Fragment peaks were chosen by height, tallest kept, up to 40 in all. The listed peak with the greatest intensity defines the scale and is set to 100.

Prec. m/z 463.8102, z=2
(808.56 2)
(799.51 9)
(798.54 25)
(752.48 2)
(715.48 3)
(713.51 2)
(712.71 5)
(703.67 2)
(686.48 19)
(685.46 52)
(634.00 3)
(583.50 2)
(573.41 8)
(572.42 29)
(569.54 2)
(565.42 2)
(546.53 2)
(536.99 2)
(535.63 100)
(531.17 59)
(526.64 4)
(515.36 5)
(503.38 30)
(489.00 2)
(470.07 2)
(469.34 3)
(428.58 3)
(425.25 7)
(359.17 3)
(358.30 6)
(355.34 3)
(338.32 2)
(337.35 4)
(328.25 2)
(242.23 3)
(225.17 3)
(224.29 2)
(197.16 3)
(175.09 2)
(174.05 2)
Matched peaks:
515.36  y5
572.42  y6 +G
685.46  y7 +L
798.54  y8 +L
242.23  b2 +KL
355.34  b3 +L
469.34  b5 +GG
752.48  b8 +LAV
225.17  b2-NH3
337.35  b3-H2O
565.42  b6-NH3
573.41  y6 isotope
686.48  y7 isotope
799.51  y8 isotope
Candidates, best first:
1. KLLGGLAVR (99%)
Molecular formula: C42H79N13O10 | Calculated monoisotopic mass: 925.6073 Da | Bonds covered: 6 of 8 | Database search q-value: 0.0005 | Protein: Small ribosomal subunit protein uS3 (RPS3, P23396) | Position in protein: 108-116 | Protein's organism: Homo sapiens | Cleavage: one end was not made by the enzyme | Stretches of unproven order: L6-V8

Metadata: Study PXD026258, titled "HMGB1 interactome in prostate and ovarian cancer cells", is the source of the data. The sample analysed here came from Homo sapiens. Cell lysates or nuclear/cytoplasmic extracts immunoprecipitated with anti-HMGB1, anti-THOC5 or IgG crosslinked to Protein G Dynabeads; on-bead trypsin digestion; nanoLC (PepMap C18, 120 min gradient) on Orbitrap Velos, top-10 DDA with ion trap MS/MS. Experimental condition: material: cancer cells. Cleaved with trypsin. Data were collected with CID fragmentation on LTQ Orbitrap Velos. Low-resolution MS/MS; allow 0.5 m/z on fragment masses.